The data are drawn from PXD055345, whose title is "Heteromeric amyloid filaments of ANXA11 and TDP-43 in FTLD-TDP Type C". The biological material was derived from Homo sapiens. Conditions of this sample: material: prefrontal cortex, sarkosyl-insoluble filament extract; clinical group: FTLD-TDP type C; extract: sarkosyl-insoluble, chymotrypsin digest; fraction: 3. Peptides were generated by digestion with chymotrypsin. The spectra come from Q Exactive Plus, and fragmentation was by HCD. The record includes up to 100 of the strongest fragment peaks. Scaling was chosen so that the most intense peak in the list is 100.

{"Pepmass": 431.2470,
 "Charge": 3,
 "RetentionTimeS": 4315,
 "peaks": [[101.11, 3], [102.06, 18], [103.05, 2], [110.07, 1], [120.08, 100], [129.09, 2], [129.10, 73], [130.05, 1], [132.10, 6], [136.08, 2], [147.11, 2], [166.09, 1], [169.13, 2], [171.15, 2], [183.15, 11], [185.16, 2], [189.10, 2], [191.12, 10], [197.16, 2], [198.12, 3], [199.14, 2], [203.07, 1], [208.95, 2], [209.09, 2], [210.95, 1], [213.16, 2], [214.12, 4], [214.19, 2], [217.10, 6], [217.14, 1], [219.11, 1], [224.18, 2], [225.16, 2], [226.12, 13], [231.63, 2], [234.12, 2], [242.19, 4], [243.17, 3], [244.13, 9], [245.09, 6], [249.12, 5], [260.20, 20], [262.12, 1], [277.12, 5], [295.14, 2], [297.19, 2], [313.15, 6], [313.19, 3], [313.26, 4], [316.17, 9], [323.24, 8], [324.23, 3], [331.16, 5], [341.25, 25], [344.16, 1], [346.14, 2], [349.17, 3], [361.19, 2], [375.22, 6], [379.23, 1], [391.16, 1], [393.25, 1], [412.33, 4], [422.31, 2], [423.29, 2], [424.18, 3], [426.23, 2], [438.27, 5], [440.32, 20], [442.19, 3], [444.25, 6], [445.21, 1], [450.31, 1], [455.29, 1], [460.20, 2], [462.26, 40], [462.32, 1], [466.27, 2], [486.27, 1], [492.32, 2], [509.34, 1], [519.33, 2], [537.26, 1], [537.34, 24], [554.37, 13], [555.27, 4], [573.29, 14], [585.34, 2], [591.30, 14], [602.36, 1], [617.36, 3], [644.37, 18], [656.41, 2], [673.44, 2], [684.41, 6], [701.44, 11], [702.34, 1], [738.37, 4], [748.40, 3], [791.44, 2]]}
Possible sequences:
1) KLVVNFESDKL, almost certain
Modifications: none
Elemental formula: C59H98N14O18
Matched intensity: 64%
Protein match: Protein-glutamine gamma-glutamyltransferase 2 (TGM2, P21980)
Location: 663-673
Protein's organism: Homo sapiens
Cleavage: one end was not made by the enzyme
Order not fixed by the main ion series: K1-L2
Ion assignments: 101.11: a1, 102.06: imm. E, 120.08: imm. F, 132.10: y1, 171.15: internal VV-CO, 185.16: internal LV-CO, 199.14: internal VV, 203.07: internal SD, 213.16: internal LV, 214.12: internal VN, 214.19: a2, 224.18: b2-H2O, 225.16: b2-NH3, 231.63: y4++, 234.12: internal NF-CO, 242.19: b2, 243.17: y2-NH3, 244.13: internal DK, 249.12: internal FE-CO, 260.20: y2, 262.12: internal NF, 277.12: internal FE, 313.15: internal SDK-H2O, 313.19: internal VVN, 313.26: a3, 323.24: b3-H2O, 324.23: b3-NH3, 331.16: internal SDK, 341.25: b3, 361.19: internal VNF, 375.22: y3, 391.16: internal NFE, 412.33: a4, 422.31: b4-H2O, 423.29: b4-NH3, 440.32: b4, 444.25: y4-H2O, 460.20: internal ESDK, 462.26: y4, 537.34: b5-NH3, 554.37: b5, 573.29: y5-H2O, 591.30: y5, 673.44: a6, 684.41: b6-NH3, 701.44: b6, 738.37: y6